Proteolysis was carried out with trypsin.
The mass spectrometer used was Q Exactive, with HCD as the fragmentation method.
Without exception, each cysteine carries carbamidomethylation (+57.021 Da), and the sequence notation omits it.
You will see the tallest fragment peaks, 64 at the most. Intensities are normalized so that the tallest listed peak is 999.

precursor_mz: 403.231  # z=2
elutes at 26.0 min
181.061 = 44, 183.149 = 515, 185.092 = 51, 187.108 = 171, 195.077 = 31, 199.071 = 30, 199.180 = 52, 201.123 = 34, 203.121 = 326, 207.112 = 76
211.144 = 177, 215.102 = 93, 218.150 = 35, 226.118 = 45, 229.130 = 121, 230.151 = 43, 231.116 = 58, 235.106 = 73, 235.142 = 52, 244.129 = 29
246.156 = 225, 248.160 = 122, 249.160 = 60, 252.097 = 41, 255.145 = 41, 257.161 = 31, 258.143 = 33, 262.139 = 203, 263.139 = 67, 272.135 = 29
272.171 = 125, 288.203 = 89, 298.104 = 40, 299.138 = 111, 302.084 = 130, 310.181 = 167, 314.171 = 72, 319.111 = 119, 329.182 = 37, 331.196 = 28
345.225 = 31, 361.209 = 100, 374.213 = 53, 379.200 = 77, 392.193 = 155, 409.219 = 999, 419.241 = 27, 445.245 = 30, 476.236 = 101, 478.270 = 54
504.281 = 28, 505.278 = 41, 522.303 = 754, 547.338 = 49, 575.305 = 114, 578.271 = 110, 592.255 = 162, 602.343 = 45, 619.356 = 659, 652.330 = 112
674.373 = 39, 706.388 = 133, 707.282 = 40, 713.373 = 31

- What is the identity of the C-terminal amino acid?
  It is arginine (R).

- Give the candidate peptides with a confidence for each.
  VSPIYAR
Match confidence: very strong, 99%
Could also be: nothing close

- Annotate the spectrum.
  409.219 y3+ | 522.303 y4+ | 619.356 y5+ | 183.149 int(PI-CO) | 246.156 y2+ | 211.144 int(PI) | 187.108 b2+ | 310.181 y5++ | 392.193 y3-NH3+ | 706.388 y6+ | 229.130 y2-NH3+ | 207.112 int(YA-CO) | 235.106 int(YA) | 185.092 int(SP) | 505.278 y4-NH3+ | 445.245 int(PIYA)